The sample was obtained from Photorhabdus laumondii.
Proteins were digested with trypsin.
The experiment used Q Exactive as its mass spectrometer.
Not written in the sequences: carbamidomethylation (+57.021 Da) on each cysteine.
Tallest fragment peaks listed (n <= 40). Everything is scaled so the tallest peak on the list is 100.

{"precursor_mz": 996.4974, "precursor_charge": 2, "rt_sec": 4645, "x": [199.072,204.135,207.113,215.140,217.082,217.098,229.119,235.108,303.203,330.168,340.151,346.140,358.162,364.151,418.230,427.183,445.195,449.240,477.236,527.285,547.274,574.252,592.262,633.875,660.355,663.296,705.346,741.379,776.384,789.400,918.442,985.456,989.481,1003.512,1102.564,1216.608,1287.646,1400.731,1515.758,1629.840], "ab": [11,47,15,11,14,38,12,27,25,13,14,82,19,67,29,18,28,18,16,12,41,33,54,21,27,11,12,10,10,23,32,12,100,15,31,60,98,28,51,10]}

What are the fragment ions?
y(2) +GK 204.14; y(3) +V 303.20; y(4) +D 418.23; y(5) +E 547.27; y(6) +I 660.36; y(7) +E 789.40; y(8) +E 918.44; y(9) +A 989.48; y(10) +I 1102.56; y(11) +N 1216.61; y(12) +A 1287.65; y(13) +I 1400.73; y(14) +D 1515.76; b(2) +FS 235.11; b(3) +E 364.15; b(4) +I 477.24; b(5) +D 592.26; b(6) +I 705.35; b(7) +A 776.38; b(9) +NI 1003.51; b(2)-H2O 217.10; b(3)-H2O 346.14; b(5)-H2O 574.25; a(2) 207.11; a(4) 449.24; internal SE-H2O 199.07; internal SE 217.08; internal ID 229.12; internal SEI 330.17; internal EID-H2O 340.15; internal EID 358.16; internal SEID 445.20

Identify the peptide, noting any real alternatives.
FSEIDIANIAEEIEDVGK (99%)

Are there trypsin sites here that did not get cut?
The peptide contains none.

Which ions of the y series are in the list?
y2, y3, y4, y5, y6, y7, y8, y9, y10, y11, y12, y13 and y14.

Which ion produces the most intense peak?
At m/z 989.481: y(9), corresponding to the last 9 residues (AEEIEDVGK), charge 1+.

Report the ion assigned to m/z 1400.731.
m/z 1400.731 represents y(13), namely the last 13 residues (IANIAEEIEDVGK), charge 1+.